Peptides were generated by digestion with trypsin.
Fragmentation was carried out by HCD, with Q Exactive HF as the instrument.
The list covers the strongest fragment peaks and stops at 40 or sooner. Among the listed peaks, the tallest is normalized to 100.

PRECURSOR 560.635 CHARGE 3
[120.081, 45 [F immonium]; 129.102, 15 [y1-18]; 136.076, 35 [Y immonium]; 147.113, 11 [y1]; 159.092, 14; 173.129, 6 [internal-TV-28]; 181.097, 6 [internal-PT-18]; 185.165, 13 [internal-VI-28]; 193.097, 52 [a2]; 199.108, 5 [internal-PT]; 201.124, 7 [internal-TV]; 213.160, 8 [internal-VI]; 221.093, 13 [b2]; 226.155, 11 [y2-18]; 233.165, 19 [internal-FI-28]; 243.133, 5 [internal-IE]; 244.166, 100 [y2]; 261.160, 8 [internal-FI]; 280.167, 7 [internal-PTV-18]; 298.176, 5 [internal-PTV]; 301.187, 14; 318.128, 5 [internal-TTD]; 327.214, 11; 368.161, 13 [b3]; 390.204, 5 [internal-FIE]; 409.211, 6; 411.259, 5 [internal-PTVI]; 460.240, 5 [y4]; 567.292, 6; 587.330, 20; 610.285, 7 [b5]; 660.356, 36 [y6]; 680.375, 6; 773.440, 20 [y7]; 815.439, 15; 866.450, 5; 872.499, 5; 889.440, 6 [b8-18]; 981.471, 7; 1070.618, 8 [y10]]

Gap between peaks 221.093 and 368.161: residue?
The gap equals 147.068 and corresponds to phenylalanine (F), which has a residue mass of 147.068.

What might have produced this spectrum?
1. GYFIEPTVIVTTDPK: near certain, 99%

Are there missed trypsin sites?
No site was missed.

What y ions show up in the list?
y1, y2, y4, y6, y7 and y10.

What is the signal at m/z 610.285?
It is b5 at m/z 610.285: the first 5 residues (GYFIE), charge 1+.